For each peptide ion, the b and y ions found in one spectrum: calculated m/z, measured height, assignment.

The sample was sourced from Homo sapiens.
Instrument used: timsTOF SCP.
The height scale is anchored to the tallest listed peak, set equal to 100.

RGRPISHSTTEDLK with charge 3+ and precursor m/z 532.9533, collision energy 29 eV
[260.197, 6] [y2] [290.688, 22] [b5 2+] [375.224, 30] [y3] [402.733, 15] [b7 2+]
[465.730, 7] [y8 2+] [496.773, 21] [b9 2+] [504.266, 7] [y4] [547.297, 11] [b10 2+]
[580.368, 2] [b5] [611.818, 23] [b11 2+] [614.314, 24] [y11 2+] [669.331, 100] [b12 2+]
[720.876, 17] [y13 2+] [725.873, 18] [b13 2+] [793.394, 19] [y7] [1222.629, 16] [b11]

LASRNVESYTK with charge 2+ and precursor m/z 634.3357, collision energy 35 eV
[411.224, 36] [y3] [498.256, 52] [y4] [641.373, 82] [b6] [770.416, 66] [b7]
[857.448, 92] [b8] [1020.511, 59] [b9] [1121.559, 100] [b10]

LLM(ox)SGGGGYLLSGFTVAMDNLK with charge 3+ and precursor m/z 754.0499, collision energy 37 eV
[446.234, 21] [y8 2+] [632.307, 23] [b7] [648.337, 18] [y12 2+] [691.344, 6] [y6]
[891.460, 21] [y8] [900.453, 34] [y18 2+] [943.969, 100] [y19 2+] [965.476, 21] [b10]
[1078.560, 6] [b11]

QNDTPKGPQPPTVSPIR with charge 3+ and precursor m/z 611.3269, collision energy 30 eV
[358.136, 65] [b3] [385.232, 73] [y7 2+] [419.706, 37] [b8 2+] [433.758, 98] [y8 2+]
[459.183, 48] [b4] [472.288, 34] [y4] [483.736, 80] [b9 2+] [532.262, 75] [b10 2+]
[556.236, 77] [b5] [571.356, 60] [y5] [638.872, 60] [y12 2+] [672.404, 52] [y6]
[687.399, 100] [y13 2+] [724.362, 35] [b14 2+] [737.922, 55] [y14 2+] [741.353, 26] [b7]
[769.457, 97] [y7] [795.436, 67] [y15 2+] [838.405, 27] [b8] [852.457, 49] [y16 2+]
[866.509, 41] [y8] [966.464, 54] [b9] [994.568, 38] [y9]

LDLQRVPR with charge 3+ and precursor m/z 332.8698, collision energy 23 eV
[229.118, 57] [b2] [272.172, 61] [y2] [328.204, 64] [y5 2+] [371.240, 21] [y3]
[384.746, 100] [y6 2+] [442.259, 67] [y7 2+] [527.341, 49] [y4] [655.400, 54] [y5]

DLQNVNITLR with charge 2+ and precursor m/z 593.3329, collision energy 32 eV
[229.118, 18] [b2] [288.203, 31] [y2] [357.177, 32] [b3] [389.251, 36] [y3]
[471.220, 29] [b4] [502.335, 51] [y4] [570.288, 18] [b5] [616.378, 100] [y5]
[715.446, 42] [y6] [797.415, 21] [b7] [829.489, 61] [y7] [957.548, 17] [y8]

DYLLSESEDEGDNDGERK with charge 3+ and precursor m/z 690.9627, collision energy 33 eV
[279.098, 62] [b2] [303.214, 31] [y2] [359.678, 21] [y6 2+] [392.182, 93] [b3]
[432.257, 6] [y3] [489.278, 16] [y4] [505.266, 16] [b4] [510.223, 25] [y9 2+]
[567.737, 22] [y10 2+] [592.298, 17] [b5] [604.305, 13] [y5] [632.258, 20] [y11 2+]
[675.774, 21] [y12 2+] [718.348, 16] [y6] [740.295, 2] [y13 2+] [783.811, 100] [y14 2+]
[808.372, 17] [b7] [840.353, 57] [y15 2+] [890.396, 14] [y8] [896.895, 17] [y16 2+]
[1019.439, 15] [y9] [1134.466, 12] [y10]

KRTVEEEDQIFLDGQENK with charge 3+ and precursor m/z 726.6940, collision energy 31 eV
[386.251, 34] [b3] [390.198, 20] [y3] [436.727, 29] [b7 2+] [494.241, 94] [b8 2+]
[518.257, 3] [y4] [558.270, 32] [b9 2+] [575.278, 19] [y5] [614.812, 38] [b10 2+]
[688.346, 36] [b11 2+] [690.305, 33] [y6] [743.405, 18] [b6] [744.888, 16] [b12 2+]
[803.389, 26] [y7] [872.447, 39] [b7] [950.458, 100] [y8] [987.474, 4] [b8]
[1063.542, 25] [y9] [1115.533, 16] [b9] [1228.617, 24] [b10]